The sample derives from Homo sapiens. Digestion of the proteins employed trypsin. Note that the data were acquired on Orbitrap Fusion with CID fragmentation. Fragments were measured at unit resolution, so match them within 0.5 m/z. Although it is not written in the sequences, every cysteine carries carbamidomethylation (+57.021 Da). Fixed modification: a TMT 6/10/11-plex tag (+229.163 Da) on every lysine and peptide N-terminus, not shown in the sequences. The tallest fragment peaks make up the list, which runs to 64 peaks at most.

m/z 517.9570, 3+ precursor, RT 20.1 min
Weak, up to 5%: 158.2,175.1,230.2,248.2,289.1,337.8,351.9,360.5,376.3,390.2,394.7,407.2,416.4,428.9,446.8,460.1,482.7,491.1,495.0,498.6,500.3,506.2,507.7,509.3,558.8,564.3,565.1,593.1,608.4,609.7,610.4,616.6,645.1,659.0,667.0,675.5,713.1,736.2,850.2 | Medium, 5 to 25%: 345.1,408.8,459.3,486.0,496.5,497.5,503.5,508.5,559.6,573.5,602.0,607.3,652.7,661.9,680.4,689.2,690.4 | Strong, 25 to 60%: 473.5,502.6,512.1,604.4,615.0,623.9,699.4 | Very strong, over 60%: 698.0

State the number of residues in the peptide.
It has 9 residues.

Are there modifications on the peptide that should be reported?
None to report.

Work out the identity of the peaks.
y1 +R = 175.1; y5 = 607.3; y8 2+ +KNE = 604.4; b1 +D = 345.1; b4 2+ +KNE = 473.5; b6 2+ +SL = 573.5; b7 2+ +T = 623.9; b8 2+ +M = 689.2; b7-H2O 2+ = 615.0; b8-H2O 2+ = 680.4; prec-H2O 3+ = 512.1; y5 iso1 = 608.4

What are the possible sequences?
DKNESLTMR
Posterior probability: 99%

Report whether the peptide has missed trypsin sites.
No cut occurred after K2, so the count is 1.